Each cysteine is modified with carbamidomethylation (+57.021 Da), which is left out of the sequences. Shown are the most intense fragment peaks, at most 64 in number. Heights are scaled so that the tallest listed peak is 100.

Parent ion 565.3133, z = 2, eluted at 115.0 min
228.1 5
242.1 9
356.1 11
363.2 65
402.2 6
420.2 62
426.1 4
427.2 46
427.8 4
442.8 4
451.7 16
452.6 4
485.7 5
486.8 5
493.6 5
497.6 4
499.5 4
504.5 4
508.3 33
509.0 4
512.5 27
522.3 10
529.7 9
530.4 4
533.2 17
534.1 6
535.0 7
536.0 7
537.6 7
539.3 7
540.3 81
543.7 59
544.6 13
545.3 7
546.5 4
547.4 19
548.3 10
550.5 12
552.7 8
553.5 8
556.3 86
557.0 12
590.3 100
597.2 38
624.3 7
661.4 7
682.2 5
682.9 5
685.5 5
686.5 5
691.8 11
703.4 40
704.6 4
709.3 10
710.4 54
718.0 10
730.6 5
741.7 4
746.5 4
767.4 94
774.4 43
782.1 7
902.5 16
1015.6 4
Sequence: (carb)-ALQALGLGSEK [very likely, 90%]
Molecular formula: C48H84N14O17
Calculated mass: 1128.6139 Da
Backbone bonds with an ion: 8 of 10
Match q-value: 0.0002
Protein: Negative regulator of genetic competence ClpC/MecB (clpC, P37571)
Observed mass: 1128.612 Da
Matched peaks: 228.1 [b2+]; 356.1 [b3+]; 363.2 [y3+]; 402.2 [y4-H2O+]; 420.2 [y4+]; 427.2 [b4+]; 451.7 [y9++]; 508.3 [y10++]; 522.3 [b5-H2O+]; 533.2 [y5+]; 534.1 [y5+ M+1]; 540.3 [b5+]; 556.3 [precursor-H2O++]; 590.3 [y6+]; 597.2 [b6+]; 685.5 [y7-H2O+]; 703.4 [y7+]; 704.6 [y7+ M+1]; 710.4 [b7+]; 767.4 [b8+]; 774.4 [y8+]; 902.5 [y9+]; 1015.6 [y10+]

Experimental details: Organism(s): Bacillus subtilis subsp. subtilis str. 168. Peptides were generated by digestion with trypsin. Fragmented by CID. MS2 resolution: low (0.5 m/z tolerance).